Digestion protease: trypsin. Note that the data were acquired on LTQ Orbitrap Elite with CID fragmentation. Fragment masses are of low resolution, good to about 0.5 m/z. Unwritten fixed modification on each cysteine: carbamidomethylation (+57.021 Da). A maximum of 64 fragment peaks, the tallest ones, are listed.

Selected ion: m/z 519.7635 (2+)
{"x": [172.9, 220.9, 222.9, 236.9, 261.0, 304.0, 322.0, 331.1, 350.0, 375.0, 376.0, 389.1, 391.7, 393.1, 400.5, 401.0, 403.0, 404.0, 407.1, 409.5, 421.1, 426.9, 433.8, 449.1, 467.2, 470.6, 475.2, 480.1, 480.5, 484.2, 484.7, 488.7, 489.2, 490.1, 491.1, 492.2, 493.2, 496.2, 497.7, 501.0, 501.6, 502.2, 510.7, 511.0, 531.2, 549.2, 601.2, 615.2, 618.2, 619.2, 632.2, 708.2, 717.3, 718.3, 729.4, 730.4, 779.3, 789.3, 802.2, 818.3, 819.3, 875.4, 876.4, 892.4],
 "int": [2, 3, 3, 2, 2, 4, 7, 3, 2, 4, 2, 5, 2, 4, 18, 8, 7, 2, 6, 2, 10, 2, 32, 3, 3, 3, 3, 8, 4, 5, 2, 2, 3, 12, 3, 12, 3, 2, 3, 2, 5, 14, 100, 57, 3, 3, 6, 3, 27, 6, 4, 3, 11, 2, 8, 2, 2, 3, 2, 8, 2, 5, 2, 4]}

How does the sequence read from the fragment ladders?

Neutral precursor mass: 1037.512 Da, from m/z 519.7635 at charge 2+.

Reading the y ions from the C-terminus, with water plus a proton (19.018) as the start:
y? 261.0: +242.0 = possibly E + L/I, or K/Q + N
y? 389.1: +128.1 = possibly K/Q, or A + G
y? 490.1: +101.0 = T
y? 618.2: +128.1 = K/Q
y? 717.3: +99.1 = V
y? 875.4: +158.1 = possibly A + S, or G + T
Subtracting the last y ion from MH+: 163.1 = Y

b-ion series, N-terminus onward, starting at 1.007 (a proton):
b? 322.0: +321.0 = an unread stretch
b? 421.1: +99.1 = V
b? 549.2: +128.1 = K/Q
b? 892.4: +343.2 = an unread stretch
Delta mass, final b ion to full peptide (MH+ minus water): 128.1 = K/Q

Across the two ladders, b 892.4 to the complement of y 261.0: 113.9 = a mass that would fit N, or G + G

That gives Y[158.1 Da]V(K/Q)T[128.1 Da][113.9 Da](K/Q); these steps do not settle the rest.

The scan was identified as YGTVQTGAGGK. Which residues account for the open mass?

Gap 158.1 -> GT (158.069)
Gap 128.1 -> GA (128.059)
Gap 113.9 -> GG (114.043)
The whole peptide comes to 1037.514 Da, against 1037.512 measured.

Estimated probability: 0.99
Ion assignments:
- 261.0: y3
- 304.0: b3-H2O
- 322.0: b3
- 389.1: y5
- 393.1: a4
- 400.5: y9-H2O++
- 403.0: b4-H2O
- 404.0: b4-H2O iso1
- 421.1: b4
- 490.1: y6
- 491.1: y6 iso1
- 510.7: prec-H2O++
- 531.2: b5-H2O
- 549.2: b5
- 601.2: y7-NH3
- 618.2: y7
- 619.2: y7 iso1
- 632.2: b6-H2O
- 717.3: y8
- 718.3: y8 iso1
- 875.4: y10
- 876.4: y10 iso1
- 892.4: b10